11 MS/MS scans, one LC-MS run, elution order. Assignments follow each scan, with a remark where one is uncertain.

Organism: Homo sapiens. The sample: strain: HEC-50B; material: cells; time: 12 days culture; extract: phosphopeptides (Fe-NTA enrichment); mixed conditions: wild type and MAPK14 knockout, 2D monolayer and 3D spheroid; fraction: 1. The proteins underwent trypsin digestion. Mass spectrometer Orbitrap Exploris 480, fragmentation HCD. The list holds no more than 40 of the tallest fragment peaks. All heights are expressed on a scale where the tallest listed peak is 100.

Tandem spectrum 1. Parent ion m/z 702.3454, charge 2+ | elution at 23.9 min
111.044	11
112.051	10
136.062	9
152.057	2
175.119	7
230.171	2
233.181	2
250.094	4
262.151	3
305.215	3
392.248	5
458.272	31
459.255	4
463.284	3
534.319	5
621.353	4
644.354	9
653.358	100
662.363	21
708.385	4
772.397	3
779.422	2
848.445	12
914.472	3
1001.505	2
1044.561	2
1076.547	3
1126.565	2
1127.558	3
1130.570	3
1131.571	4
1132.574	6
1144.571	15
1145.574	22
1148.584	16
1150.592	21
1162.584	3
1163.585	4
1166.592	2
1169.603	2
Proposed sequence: [TMTpro]-SAASSAS[Phospho]PVSR
Match probability: 99%
Error: -1.1 ppm | Explained intensity: 51% | Taxon: Homo sapiens | Order taken from the database: P8-V9
Assigned peaks: 175.119 is y1, 262.151 is y2, 305.215 is intact tag, 392.248 is b1, 458.272 is y4, 463.284 is b2, 534.319 is b3, 621.353 is b4, 653.358 is prec-H3PO4++, 708.385 is b5, 772.397 is y8-H3PO4, 779.422 is b6, 848.445 is b7-H3PO4, 914.472 is y10-H3PO4, 1044.561 is b9-H3PO4

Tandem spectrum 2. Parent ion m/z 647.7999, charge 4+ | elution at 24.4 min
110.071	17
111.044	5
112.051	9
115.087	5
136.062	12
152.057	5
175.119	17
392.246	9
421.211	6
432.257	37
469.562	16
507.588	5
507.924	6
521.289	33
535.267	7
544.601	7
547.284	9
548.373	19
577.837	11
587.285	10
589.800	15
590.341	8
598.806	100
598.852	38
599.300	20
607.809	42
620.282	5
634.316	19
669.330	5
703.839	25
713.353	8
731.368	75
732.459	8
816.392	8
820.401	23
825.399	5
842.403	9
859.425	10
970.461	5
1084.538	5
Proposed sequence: [TMTpro]-SEPSDHSRHSPQQPS[Phospho]N[Deamidated]GSLR
Match probability: 75%
Assigned peaks: 110.071 is Imm-H, 175.119 is y1, 392.246 is b1, 421.211 is y8-H3PO4++, 432.257 is y4, 521.289 is b2, 547.284 is y5, 669.330 is b9++, 703.839 is b10-H2O++, 713.353 is y7-H3PO4, 816.392 is b12-H2O++, 820.401 is b5, 825.399 is b12++

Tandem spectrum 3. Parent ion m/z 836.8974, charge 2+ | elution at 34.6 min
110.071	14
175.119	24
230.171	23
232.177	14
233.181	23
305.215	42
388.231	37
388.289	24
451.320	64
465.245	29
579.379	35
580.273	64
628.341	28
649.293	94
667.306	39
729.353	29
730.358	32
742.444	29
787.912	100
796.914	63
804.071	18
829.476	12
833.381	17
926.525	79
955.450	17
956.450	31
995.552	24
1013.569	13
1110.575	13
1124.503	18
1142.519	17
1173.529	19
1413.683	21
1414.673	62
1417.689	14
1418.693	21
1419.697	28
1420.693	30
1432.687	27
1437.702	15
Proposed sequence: [TMTpro]-C[Carbamidomethyl]DS[Phospho]PSYQK[TMTpro]
Match probability: 95%
Alternatives: [TMTpro]-C[Carbamidomethyl]DSPS[Phospho]YQK[TMTpro], probability 5%
Error: -1.3 ppm | Explained intensity: 48% | Order taken from the database: none
Assigned peaks for the leading candidate: 305.215 is intact tag, 451.320 is y1, 465.245 is b1, 579.379 is y2, 580.273 is b2, 649.293 is b3-H3PO4, 742.444 is y3, 787.912 is prec-H3PO4++, 829.476 is y4, 833.381 is b5-H3PO4, 926.525 is y5, 995.552 is y6-H3PO4, 1110.575 is y7-H3PO4, 1124.503 is b7-H3PO4

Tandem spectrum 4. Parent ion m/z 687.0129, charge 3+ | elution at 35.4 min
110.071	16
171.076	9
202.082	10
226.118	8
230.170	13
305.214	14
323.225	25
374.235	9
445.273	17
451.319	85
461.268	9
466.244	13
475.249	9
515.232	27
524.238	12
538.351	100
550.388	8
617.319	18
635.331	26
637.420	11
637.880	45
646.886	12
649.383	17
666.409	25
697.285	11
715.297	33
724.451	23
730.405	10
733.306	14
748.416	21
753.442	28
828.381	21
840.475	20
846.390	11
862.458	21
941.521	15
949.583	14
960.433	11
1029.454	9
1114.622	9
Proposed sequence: [TMTpro]-S[Phospho]SSSLNSATSSQSK[TMTpro]
Match probability: 60%
Alternatives: [TMTpro]-SS[Phospho]SSLNSATSSQSK[TMTpro], probability 35%; [TMTpro]-SSS[Phospho]SLNSATSSQSK[TMTpro], probability 5%
Taxon: Homo sapiens
Assigned peaks for the leading candidate: 202.082 is int. NS, 305.214 is intact tag, 451.319 is y1, 461.268 is b2-H3PO4, 538.351 is y2, 635.331 is b4-H3PO4, 649.383 is y3-NH3, 666.409 is y3, 715.297 is b4-H2O, 733.306 is b4, 748.416 is b5-H3PO4, 753.442 is y4, 828.381 is b5-H2O, 840.475 is y5, 846.390 is b5, 862.458 is b6-H3PO4, 941.521 is y6, 960.433 is b6, 1029.454 is b7-H2O

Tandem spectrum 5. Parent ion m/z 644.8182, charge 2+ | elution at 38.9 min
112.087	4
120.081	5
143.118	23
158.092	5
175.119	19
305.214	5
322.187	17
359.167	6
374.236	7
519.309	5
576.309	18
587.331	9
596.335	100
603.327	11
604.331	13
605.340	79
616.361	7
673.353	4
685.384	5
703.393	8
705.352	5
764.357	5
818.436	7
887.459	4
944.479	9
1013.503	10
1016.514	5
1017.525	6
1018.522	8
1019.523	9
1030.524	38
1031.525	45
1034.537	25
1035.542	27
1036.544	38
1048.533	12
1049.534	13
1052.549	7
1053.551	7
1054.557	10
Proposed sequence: [TMTpro]-VDS[Phospho]PMLSR
Match probability: 70%
Alternatives: [TMTpro]-VDS[Phospho]PTMVR, probability 5%
Assigned peaks for the leading candidate: 112.087 is Imm-R-NH3, 158.092 is y1-NH3, 175.119 is y1, 305.214 is intact tag, 519.309 is b2, 603.327 is y5, 685.384 is b4-H3PO4

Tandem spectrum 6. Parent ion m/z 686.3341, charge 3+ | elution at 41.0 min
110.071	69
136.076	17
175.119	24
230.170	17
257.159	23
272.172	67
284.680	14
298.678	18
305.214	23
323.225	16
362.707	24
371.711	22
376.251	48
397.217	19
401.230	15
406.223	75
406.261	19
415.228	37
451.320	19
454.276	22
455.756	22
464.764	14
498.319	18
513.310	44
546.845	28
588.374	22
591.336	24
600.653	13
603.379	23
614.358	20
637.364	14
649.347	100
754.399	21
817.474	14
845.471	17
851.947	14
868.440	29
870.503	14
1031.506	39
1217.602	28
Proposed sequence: [TMTpro]-AHTQSVYNYHLS[Phospho]PR
Match probability: 99%
Error: -2.3 ppm | Explained intensity: 64% | Taxon: Homo sapiens | Order taken from the database: Y7-S12
Assigned peaks: 110.071 is Imm-H, 136.076 is Imm-Y, 175.119 is y1, 257.159 is b2++, 272.172 is y2, 298.678 is b3-H2O++, 305.214 is intact tag, 362.707 is b4-H2O++, 371.711 is b4++, 376.251 is b1, 406.223 is b5-H2O++, 415.228 is b5++, 454.276 is y4-H3PO4, 455.756 is b6-H2O++, 464.764 is b6++, 513.310 is b2, 591.336 is y5-H3PO4, 614.358 is b3, 754.399 is y6-H3PO4, 868.440 is y7-H3PO4, 1031.506 is y8-H3PO4, 1217.602 is y10-H3PO4

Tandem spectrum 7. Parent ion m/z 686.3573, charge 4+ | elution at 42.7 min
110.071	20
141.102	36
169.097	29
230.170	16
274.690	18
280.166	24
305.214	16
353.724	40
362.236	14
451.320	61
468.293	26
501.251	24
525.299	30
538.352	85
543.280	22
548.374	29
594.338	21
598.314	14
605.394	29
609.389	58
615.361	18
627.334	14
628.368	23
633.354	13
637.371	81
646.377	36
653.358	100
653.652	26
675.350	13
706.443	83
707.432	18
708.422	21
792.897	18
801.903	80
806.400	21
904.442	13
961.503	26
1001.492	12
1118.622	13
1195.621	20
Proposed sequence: [TMTpro]-GYQPPNPHPGPSS[Phospho]PPAAPASK[TMTpro]
Match probability: 80%
Alternatives: [TMTpro]-GYQPPNPHPGPS[Phospho]SPPAAPASK[TMTpro], probability 20%
Taxon: Homo sapiens
Assigned peaks for the leading candidate: 110.071 is Imm-H, 141.102 is int. PA-CO, 169.097 is int. PA, 305.214 is intact tag, 353.724 is y4++, 362.236 is b1, 451.320 is y1, 525.299 is b2, 538.352 is y2, 598.314 is b8++, 609.389 is y3, 653.358 is b3, 675.350 is b10++, 706.443 is y4, 801.903 is b13-H3PO4++, 961.503 is b6, 1195.621 is b8

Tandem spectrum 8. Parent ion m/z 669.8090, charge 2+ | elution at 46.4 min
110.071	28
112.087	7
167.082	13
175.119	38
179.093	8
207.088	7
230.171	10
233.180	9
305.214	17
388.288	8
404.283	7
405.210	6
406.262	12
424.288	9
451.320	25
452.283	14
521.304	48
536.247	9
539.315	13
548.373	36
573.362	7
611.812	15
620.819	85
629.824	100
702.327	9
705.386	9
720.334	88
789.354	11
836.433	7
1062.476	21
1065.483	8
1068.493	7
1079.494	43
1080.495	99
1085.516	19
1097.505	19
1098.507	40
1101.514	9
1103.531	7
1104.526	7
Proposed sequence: [TMTpro]-FS[Phospho]PSMTER
Match probability: 90%
Alternatives: [TMTpro]-FSPS[Phospho]MTER, probability 5%
Error: +1.7 ppm | Explained intensity: 38% | Taxon: Homo sapiens | Order taken from the database: P3-S4, T6-E7
Assigned peaks for the leading candidate: 112.087 is Imm-R-NH3, 175.119 is y1, 305.214 is intact tag, 405.210 is y3, 424.288 is a1, 452.283 is b1, 521.304 is b2-H3PO4, 536.247 is y4, 620.819 is prec-H3PO4++, 702.327 is y6-H2O, 705.386 is b4-H3PO4, 720.334 is y6, 789.354 is y7-H3PO4, 836.433 is b5-H3PO4

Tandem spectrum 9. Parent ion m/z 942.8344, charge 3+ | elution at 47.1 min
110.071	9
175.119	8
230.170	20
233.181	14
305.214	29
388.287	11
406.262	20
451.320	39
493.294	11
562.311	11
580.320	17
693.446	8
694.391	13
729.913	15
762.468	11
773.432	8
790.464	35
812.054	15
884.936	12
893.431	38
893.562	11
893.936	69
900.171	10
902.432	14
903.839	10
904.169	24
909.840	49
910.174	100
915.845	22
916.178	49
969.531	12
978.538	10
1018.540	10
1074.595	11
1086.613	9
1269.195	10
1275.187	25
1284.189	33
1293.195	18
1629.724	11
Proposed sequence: [TMTpro]-TSSPIPAQHAPRPYASS[Phospho]LEK[TMTpro] as its M+1 isotope
Match probability: 75%
Alternatives: [TMTpro]-TSSPIPAQHAPRPYAS[Phospho]SLEK[TMTpro] as its M+1 isotope, probability 10%
Taxon: Homo sapiens
Assigned peaks for the leading candidate: 110.071 is Imm-H, 305.214 is intact tag, 406.262 is b1, 451.320 is y1, 493.294 is b2, 562.311 is b3-H2O, 693.446 is y3, 762.468 is y4-H3PO4, 790.464 is b5, 909.840 is prec-H3PO4+++, 910.174 is prec-H3PO4+++ 13C, 969.531 is y15-H3PO4++, 1086.613 is b8

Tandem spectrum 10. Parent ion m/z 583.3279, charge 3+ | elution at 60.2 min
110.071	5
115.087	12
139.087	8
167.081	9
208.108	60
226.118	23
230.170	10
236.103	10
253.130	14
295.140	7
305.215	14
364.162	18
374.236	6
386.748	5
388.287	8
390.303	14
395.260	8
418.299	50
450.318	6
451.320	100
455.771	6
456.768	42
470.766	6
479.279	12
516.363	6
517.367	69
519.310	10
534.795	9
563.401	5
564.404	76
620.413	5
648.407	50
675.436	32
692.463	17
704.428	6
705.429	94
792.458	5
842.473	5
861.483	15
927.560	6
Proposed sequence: [TMTpro]-LVMGSS[Phospho]PQLK[TMTpro]
Match probability: 98%
Error: +1.0 ppm | Explained intensity: 67% | Taxon: Homo sapiens | Order taken from the database: none
Assigned peaks: 226.118 is int. PQ, 305.215 is intact tag, 386.748 is y4-NH3++, 390.303 is a1, 395.260 is y4++, 418.299 is b1, 451.320 is y1, 517.367 is b2, 564.404 is y2, 620.413 is a3, 648.407 is b3, 675.436 is y3-NH3, 692.463 is y3, 705.429 is b4, 792.458 is b5, 861.483 is b6-H3PO4

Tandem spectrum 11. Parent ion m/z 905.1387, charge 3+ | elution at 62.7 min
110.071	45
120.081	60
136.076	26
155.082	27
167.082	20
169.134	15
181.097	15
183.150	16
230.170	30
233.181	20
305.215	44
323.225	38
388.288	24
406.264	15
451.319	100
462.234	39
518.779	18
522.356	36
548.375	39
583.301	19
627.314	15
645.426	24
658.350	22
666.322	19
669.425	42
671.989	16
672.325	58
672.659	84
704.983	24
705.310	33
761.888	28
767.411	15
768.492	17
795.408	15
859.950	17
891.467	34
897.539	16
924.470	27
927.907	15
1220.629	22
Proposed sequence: [TMTpro]-THDHQLESSLS[Phospho]PVEVFAK[TMTpro] as its M+1 isotope
Match probability: 55%
Alternatives: [TMTpro]-THDHQLES[Phospho]SLSPVEVFAK[TMTpro] as its M+1 isotope, probability 25%; [TMTpro]-THDHQLESS[Phospho]LSPVEVFAK[TMTpro] as its M+1 isotope, probability 20%
Taxon: Homo sapiens
Assigned peaks for the leading candidate: 110.071 is Imm-H, 120.081 is Imm-F, 305.215 is intact tag, 406.264 is b1, 451.319 is y1, 462.234 is b5++, 518.779 is b6++, 522.356 is y2, 583.301 is b7++, 658.350 is b3, 669.425 is y3, 767.411 is a4, 768.492 is y4, 795.408 is b4, 897.539 is y5